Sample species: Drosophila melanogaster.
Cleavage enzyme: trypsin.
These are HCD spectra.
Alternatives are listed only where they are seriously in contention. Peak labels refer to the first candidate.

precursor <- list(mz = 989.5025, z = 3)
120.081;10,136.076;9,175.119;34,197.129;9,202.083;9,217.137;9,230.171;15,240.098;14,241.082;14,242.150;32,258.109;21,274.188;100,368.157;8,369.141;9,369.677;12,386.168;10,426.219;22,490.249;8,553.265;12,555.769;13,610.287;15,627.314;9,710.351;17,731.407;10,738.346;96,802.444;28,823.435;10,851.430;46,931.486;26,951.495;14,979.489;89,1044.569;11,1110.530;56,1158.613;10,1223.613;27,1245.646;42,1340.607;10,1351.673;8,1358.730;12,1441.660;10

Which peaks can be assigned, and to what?
175.12: y1, 274.19: y2, 731.41: y6, 802.44: y7, 931.49: y8, 1044.57: y9, 1158.61: y10, 1245.65: y11, 1358.73: y12, 553.27: b2, 610.29: b3, 738.35: b4, 851.43: b5, 979.49: b6, 1110.53: b7, 1223.61: b8, 1351.67: b9, 710.35: a4, 823.44: a5, 951.50: a6, 202.08: int(SN), 240.10: int(QE-H2O), 242.15: int(QL), 258.11: int(QE), 368.16: int(QEQ-H2O), 386.17: int(QEQ), 136.08: immonium Y, 230.17: whole tag

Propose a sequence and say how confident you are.
* [+229.1629]-YC[+57.0215]GQLQMIQEQISNLEAQITDVR, 99%

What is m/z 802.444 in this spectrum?
At m/z 802.444 the ion is y7, which denotes the last 7 residues (AQITDVR), charge 1+.

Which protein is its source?
Keratin, type I cytoskeletal 9 (KRT9, P35527, Homo sapiens), residues 405 to 427.

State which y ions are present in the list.
y1, y2, y6, y7, y8, y9, y10, y11 and y12.

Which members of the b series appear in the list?
b2, b3, b4, b5, b6, b7, b8 and b9.